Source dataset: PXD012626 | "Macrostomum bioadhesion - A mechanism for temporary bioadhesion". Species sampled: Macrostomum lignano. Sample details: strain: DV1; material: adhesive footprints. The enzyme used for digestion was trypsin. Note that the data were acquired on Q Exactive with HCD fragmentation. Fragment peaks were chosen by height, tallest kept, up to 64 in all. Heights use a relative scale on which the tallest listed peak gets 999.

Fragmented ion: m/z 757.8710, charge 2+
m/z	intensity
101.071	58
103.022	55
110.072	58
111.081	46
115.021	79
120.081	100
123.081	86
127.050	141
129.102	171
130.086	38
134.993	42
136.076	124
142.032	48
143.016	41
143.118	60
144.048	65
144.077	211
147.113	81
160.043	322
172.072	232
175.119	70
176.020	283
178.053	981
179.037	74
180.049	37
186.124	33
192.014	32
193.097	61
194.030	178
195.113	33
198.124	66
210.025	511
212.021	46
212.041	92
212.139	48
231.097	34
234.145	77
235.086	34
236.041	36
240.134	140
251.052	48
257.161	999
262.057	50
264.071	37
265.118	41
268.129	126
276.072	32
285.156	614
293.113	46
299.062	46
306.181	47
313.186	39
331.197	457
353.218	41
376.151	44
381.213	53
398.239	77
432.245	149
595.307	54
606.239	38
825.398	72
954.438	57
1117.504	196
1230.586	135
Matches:
1. (+57.02)-NLIYETEYTPSK - 70%
2. something unlisted - 30%
Precursor neutral mass: 1513.727 Da
Interpreted peaks:
129.102  y1-H2O
130.086  y1-NH3
136.076  immonium Y
144.077  a1
147.113  y1
172.072  b1
231.097  int(ET)
234.145  y2
257.161  a2
265.118  int(YT)
268.129  b2-NH3
285.156  b2
293.113  int(YE)
313.186  y3-H2O
331.197  y3
381.213  b3-NH3
398.239  b3
432.245  y4
595.307  y5
825.398  y7
954.438  y8
1117.504  y9
1230.586  y10